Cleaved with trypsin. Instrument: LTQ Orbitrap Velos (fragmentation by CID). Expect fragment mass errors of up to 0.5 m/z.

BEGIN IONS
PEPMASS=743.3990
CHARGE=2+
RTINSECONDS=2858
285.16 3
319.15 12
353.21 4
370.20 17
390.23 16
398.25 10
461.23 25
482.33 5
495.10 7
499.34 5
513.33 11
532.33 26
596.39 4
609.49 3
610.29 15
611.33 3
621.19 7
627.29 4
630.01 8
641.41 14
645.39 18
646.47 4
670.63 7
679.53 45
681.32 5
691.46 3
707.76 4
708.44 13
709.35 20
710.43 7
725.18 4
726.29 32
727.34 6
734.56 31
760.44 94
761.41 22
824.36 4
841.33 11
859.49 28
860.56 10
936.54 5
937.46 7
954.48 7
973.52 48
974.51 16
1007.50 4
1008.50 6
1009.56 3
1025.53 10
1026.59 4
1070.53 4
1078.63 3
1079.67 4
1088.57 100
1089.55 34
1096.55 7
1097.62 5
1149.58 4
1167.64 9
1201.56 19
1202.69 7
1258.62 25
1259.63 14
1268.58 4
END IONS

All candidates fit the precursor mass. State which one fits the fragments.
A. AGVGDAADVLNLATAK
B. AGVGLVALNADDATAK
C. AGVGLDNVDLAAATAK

Choose C, AGVGLDNVDLAAATAK. Matched b and y ions: 11 for A, 16 for B and 25 for C.

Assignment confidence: firm
Fragment ions: 285.16 (b4), 319.15 (y3), 370.20 (a5), 390.23 (y4), 398.25 (b5), 461.23 (y5), 513.33 (b6), 532.33 (y6), 610.29 (b7-17), 611.33 (b7-17 isotope), 627.29 (b7), 630.01 (y13^2+), 645.39 (y7), 646.47 (y7 isotope), 679.53 (y14^2+), 709.35 (b8-17), 710.43 (b8-17 isotope), 726.29 (b8), 727.34 (b8 isotope), 734.56 (p-18^2+), 760.44 (y8), 761.41 (y8 isotope), 824.36 (b9-17), 841.33 (b9), 859.49 (y9), 860.56 (y9 isotope), 936.54 (b10-18), 937.46 (b10-17), 954.48 (b10), 973.52 (y10), 974.51 (y10 isotope), 1007.50 (b11-18), 1008.50 (b11-17), 1009.56 (b11-17 isotope), 1025.53 (b11), 1026.59 (b11 isotope), 1070.53 (y11-18), 1078.63 (b12-18), 1079.67 (b12-17), 1088.57 (y11), 1089.55 (y11 isotope), 1096.55 (b12), 1097.62 (b12 isotope), 1149.58 (b13-18), 1167.64 (b13), 1201.56 (y12), 1202.69 (y12 isotope), 1258.62 (y13), 1259.63 (y13 isotope), 1268.58 (b14)